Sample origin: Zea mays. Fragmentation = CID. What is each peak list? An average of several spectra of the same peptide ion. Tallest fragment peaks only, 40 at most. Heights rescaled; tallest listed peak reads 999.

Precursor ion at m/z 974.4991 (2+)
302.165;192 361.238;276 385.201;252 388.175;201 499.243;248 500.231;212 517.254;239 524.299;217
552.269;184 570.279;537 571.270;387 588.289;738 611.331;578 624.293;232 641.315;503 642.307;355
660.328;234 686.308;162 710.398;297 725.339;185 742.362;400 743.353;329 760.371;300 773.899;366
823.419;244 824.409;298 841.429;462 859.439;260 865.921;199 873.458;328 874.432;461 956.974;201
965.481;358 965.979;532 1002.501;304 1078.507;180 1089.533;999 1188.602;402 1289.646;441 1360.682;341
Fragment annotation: [(361.24, "y3"), (524.30, "y4"), (611.33, "y5"), (710.40, "y6"), (873.46, "y7"), (1002.50, "y8"), (1089.53, "y9"), (1188.60, "y10"), (1289.65, "y11"), (1360.68, "y12"), (874.43, "y16++"), (302.17, "b3"), (517.25, "b5"), (588.29, "b6"), (760.37, "b8"), (859.44, "b9"), (865.92, "y16-NH3++"), (385.20, "b4-H2O"), (499.24, "b5-H2O"), (500.23, "b5-NH3"), (570.28, "b6-H2O"), (571.27, "b6-NH3"), (641.32, "b7-H2O"), (642.31, "b7-NH3"), (742.36, "b8-H2O"), (743.35, "b8-NH3"), (841.43, "b9-H2O"), (965.48, "precursor-H2O++"), (965.98, "precursor-NH3++"), (388.18, "TTNA internal")]
Peptide call: TVTTNAATVSEYVSYLTK
Match confidence: 0.99
Also possible: none
Molecular formula: C86H138N20O31 | Calculated monoisotopic mass: 1946.9837 Da | Bond coverage: 13 of 17